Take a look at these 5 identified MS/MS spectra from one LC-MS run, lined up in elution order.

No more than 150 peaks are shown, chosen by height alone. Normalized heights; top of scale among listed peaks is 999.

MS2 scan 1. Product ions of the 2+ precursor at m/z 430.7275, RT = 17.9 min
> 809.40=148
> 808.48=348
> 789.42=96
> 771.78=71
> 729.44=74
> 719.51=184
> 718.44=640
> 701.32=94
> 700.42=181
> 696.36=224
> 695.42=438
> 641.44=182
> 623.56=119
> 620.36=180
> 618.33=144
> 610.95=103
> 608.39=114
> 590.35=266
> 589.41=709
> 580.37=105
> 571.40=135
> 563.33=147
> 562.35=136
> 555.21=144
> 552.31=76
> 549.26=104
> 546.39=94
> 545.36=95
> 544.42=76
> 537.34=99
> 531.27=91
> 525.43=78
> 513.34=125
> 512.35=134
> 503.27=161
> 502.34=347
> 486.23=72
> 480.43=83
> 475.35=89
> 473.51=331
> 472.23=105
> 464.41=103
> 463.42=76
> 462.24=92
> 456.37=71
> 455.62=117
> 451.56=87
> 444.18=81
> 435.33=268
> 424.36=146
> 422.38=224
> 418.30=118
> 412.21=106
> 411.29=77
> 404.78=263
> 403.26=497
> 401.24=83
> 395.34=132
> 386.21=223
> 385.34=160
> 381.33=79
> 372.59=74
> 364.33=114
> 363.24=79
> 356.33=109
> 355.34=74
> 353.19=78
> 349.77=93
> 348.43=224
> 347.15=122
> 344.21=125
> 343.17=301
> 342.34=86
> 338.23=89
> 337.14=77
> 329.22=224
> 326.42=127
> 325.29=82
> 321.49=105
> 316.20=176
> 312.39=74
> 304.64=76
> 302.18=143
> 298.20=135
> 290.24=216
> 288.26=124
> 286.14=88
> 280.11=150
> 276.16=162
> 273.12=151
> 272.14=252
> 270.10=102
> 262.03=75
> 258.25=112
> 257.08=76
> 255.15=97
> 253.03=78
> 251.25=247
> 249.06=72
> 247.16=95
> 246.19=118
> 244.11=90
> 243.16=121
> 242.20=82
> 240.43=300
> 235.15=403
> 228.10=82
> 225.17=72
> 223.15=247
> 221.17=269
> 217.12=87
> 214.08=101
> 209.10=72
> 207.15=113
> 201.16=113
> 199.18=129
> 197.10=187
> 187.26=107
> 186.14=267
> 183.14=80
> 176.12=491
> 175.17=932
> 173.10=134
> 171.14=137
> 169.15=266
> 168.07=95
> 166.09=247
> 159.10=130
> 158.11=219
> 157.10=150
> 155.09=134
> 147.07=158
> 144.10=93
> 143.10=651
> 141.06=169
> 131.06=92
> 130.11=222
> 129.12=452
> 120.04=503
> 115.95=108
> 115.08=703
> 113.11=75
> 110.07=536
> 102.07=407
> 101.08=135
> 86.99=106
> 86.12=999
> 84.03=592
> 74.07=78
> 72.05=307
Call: AAESVLDR - secure, 99%
Ions assigned: 86.12 imm(L/I); 175.17 y1+; 589.41 y5+; 115.08 a2+; 143.10 b2+; 718.44 y6+; 403.26 y3+; 502.34 y4+; 72.05 imm(V); 590.35 y5+ 13C; 272.14 b3+; 158.11 y1-NH3+; 290.24 y2+; 719.51 y6+ 13C; 157.10 y1-H2O+; 571.40 b6+; 789.42 y7+

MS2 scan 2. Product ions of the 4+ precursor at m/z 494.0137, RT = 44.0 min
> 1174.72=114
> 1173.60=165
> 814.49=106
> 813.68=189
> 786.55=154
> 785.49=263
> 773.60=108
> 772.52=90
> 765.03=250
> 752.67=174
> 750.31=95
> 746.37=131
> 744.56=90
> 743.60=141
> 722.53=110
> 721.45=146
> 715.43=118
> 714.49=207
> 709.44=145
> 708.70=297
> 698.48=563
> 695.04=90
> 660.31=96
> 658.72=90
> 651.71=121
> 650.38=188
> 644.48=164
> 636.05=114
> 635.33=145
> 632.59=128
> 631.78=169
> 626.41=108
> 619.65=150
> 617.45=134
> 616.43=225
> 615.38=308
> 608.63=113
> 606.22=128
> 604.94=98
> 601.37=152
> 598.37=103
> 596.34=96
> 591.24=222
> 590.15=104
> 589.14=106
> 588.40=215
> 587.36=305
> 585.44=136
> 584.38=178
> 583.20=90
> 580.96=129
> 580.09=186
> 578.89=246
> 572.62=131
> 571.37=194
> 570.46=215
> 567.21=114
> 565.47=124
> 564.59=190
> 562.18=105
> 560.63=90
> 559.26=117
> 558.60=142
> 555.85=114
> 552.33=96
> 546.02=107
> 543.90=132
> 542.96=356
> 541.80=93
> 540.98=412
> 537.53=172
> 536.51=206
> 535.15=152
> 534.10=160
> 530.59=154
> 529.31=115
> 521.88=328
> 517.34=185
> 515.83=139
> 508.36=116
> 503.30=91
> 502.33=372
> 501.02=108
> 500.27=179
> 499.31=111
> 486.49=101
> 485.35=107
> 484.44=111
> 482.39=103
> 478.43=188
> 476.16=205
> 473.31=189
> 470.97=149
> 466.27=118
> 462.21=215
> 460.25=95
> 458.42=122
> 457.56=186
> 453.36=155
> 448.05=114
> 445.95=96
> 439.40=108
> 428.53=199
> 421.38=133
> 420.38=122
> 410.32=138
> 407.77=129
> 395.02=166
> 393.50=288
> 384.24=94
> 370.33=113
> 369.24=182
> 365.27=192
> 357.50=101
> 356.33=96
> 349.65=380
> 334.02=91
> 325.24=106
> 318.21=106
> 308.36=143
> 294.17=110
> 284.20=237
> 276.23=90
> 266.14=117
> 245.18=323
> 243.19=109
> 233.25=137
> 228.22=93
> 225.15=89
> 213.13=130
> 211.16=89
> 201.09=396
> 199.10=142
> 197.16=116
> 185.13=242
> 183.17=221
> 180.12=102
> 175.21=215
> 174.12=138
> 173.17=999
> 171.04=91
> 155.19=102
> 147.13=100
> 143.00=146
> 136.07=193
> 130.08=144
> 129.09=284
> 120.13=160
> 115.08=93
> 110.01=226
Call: SLM[+15.9949]PLNKPYQAVLHM[+15.9949]AK - secure, 99%
Ions assigned: 173.17 a2+; 201.09 b2+; 502.33 y4+; 542.96 y14+++; 521.88 b9-H2O++; 615.38 y5+; 587.36 y10++; 708.70 y12++; 785.49 y7+; 765.03 y13++; 714.49 y6+; 136.07 imm(Y); 365.27 y3+; 813.68 y14++; 457.56 y8++; 1173.60 y10+; 786.55 y7+ 13C; 715.43 y6+ 13C; 1174.72 y10+ 13C; 147.13 y1+; 503.30 y4+ 13C

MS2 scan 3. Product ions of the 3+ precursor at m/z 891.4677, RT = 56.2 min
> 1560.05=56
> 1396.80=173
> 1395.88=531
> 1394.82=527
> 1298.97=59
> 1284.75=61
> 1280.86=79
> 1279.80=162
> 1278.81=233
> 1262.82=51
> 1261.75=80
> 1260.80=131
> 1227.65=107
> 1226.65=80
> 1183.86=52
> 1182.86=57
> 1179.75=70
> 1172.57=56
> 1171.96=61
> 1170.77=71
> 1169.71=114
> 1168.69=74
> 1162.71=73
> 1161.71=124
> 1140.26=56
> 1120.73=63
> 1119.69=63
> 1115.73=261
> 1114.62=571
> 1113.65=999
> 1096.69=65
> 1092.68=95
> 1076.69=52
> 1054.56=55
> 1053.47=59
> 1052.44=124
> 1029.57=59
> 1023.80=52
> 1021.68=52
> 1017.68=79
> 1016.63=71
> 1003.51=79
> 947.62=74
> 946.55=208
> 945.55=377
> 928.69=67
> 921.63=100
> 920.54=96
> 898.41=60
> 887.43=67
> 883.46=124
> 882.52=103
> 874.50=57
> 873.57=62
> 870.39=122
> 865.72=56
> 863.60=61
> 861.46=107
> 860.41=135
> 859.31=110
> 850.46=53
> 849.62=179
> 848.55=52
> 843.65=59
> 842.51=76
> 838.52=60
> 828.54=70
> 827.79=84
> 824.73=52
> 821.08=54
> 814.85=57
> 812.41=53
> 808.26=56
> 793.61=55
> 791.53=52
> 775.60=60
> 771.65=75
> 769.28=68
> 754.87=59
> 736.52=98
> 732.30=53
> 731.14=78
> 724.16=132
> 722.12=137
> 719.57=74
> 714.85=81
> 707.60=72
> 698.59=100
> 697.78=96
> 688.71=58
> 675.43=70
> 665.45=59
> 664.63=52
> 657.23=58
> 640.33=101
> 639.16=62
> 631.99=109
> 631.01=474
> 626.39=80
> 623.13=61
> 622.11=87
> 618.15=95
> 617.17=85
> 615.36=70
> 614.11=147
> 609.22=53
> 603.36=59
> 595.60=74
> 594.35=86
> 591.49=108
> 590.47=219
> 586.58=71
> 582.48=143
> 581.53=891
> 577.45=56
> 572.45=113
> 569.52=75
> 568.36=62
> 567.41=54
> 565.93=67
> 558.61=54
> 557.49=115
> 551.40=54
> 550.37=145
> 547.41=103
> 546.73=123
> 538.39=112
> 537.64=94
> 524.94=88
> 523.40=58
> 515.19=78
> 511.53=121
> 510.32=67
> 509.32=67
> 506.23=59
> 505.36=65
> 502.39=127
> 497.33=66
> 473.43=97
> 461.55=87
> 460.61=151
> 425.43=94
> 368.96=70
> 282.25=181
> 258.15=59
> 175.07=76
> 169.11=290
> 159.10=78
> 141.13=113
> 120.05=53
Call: TGGSKHPAIATASVPALPAPETLNDEK - secure, 99%
Ions assigned: 1113.65 y10+; 581.53 b13-H2O++; 1114.62 y10+ 13C; 1395.88 y13+ 13C; 1394.82 y13+; 631.01 b14-H2O++; 945.55 y8+; 1278.81 b14+; 590.47 b13++; 946.55 y8+ 13C; 849.62 b9+; 1279.80 b14+ 13C; 614.11 y11++; 550.37 b6-H2O+; 724.16 b16++; 1260.80 b14-H2O+; 1161.71 b13-H2O+; 511.53 b11++; 557.49 y10++; 141.13 b2-H2O+; 736.52 b8+; 473.43 y8++; 920.54 b10+; 1092.68 b12+; 425.43 b9++; 1226.65 y11+; 1261.75 b14-H2O+ 13C; 159.10 b2+; 1016.63 y9+; 1179.75 b13+; 505.36 y4+; 568.36 b6+; 665.45 b7+; 1560.05 b17+; 850.46 b9+ 13C; 1021.68 b11+; 848.55 y7+

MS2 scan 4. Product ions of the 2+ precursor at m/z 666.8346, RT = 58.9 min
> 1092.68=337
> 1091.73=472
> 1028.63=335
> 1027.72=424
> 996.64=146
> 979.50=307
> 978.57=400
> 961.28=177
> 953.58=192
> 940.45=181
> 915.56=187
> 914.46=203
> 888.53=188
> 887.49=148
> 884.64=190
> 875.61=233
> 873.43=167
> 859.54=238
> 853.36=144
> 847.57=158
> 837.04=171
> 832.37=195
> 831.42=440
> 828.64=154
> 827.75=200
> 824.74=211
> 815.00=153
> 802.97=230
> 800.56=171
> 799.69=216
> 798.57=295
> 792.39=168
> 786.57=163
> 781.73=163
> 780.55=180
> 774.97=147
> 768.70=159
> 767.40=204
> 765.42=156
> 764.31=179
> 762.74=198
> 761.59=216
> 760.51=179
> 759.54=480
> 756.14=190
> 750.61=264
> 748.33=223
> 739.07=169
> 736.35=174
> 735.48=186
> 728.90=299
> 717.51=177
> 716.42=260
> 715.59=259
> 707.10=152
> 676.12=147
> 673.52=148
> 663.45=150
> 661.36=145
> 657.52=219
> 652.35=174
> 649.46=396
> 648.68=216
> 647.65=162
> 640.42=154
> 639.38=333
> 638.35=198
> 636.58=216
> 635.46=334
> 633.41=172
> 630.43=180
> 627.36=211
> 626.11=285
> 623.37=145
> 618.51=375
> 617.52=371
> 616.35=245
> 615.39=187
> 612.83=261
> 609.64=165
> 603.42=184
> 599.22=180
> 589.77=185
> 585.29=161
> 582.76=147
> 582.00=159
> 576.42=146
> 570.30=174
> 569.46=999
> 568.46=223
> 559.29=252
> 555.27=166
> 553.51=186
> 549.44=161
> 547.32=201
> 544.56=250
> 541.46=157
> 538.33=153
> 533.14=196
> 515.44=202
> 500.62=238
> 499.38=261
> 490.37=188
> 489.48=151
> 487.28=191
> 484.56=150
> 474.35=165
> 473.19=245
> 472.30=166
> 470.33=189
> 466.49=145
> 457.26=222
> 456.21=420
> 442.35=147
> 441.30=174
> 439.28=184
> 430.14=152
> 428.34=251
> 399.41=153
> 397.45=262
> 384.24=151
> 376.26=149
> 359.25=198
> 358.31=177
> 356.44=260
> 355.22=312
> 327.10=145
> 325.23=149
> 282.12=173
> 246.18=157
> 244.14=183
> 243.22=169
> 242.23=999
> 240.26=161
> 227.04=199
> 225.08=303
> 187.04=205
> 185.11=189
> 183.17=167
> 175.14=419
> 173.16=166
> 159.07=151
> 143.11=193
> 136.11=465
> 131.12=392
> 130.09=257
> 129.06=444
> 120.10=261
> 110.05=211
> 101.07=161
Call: LQLFDM[+15.9949]PPEAR - secure, 99%
Ions assigned: 569.46 y5+; 242.23 b2+; 1091.73 y9+; 831.42 y7+; 175.14 y1+; 978.57 y8+; 617.52 b5+; 1092.68 y9+ 13C; 355.22 b3+; 979.50 y8+ 13C; 120.10 imm(F); 716.42 y6+; 832.37 y7+ 13C; 764.31 b6+; 570.30 y5+ 13C; 472.30 y4+; 246.18 y2+

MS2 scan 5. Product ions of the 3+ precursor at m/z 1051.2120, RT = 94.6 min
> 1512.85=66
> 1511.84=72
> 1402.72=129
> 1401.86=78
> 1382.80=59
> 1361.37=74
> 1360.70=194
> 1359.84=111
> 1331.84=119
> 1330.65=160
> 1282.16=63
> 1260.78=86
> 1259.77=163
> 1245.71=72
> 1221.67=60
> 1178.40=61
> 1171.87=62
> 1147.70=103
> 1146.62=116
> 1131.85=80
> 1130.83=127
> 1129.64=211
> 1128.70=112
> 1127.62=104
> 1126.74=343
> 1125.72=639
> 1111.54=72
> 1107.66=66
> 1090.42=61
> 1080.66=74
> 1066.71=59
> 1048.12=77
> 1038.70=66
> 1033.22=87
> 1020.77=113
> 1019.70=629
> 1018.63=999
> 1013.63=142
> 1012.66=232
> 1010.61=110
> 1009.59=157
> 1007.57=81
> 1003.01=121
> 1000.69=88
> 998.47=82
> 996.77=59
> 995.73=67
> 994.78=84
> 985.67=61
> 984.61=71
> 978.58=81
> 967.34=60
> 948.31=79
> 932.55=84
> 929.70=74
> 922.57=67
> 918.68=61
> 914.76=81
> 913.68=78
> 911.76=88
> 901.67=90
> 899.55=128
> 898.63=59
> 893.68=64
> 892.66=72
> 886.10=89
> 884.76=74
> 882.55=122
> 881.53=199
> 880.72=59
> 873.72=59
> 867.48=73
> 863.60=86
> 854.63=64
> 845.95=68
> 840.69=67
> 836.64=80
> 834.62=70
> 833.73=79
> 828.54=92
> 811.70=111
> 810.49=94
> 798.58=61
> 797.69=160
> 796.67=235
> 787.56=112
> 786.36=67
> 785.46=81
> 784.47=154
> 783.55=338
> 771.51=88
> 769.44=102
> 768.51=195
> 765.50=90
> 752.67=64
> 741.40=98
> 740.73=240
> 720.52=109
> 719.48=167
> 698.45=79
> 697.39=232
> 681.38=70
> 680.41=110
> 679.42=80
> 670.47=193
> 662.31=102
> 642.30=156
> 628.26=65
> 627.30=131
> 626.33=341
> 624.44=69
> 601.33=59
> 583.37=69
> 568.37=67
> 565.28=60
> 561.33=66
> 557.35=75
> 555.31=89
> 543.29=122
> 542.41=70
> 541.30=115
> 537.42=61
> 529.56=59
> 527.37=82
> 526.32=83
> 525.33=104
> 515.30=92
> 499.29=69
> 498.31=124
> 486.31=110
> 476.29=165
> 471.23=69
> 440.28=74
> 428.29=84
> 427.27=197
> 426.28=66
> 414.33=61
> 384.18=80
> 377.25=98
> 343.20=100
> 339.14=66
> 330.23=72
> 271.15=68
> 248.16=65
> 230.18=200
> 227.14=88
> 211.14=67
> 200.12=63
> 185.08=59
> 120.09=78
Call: TQIPQLM[+15.9949]ALIPAEEAQAALQPSDGSVVETK - secure, 98%
Ions assigned: 1018.63 y10+; 1125.72 b10+; 1019.70 y10+ 13C; 1126.74 b10+ 13C; 1012.66 b9+; 1129.64 y11-NH3+; 230.18 b2+; 881.53 b8-H2O+; 719.48 y7+; 476.29 y4+; 1259.77 y12+; 1330.65 y13+; 1013.63 b9+ 13C; 899.55 b8+; 1130.83 y11-NH3+ 13C; 1331.84 y13+ 13C; 1146.62 y11+; 1147.70 y11+ 13C; 662.31 y6+; 343.20 b3+; 377.25 y3+; 810.49 b7-H2O+; 828.54 b7+; 765.50 y15++; 911.76 b17++; 1260.78 y12+ 13C; 994.78 b19-H2O++; 1401.86 y14+; 440.28 b4+; 1245.71 b24++; 1511.84 y15-H2O+; 984.61 a9+; 568.37 b5+; 248.16 y2+

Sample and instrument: The sample derives from Toxoplasma gondii. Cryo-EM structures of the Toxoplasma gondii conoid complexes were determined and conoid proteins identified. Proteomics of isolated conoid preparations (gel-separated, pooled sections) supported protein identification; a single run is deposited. The peptides come from proteins digested with trypsin. Instrument = Orbitrap Eclipse. Low-resolution MS/MS; allow 0.5 m/z on fragment masses.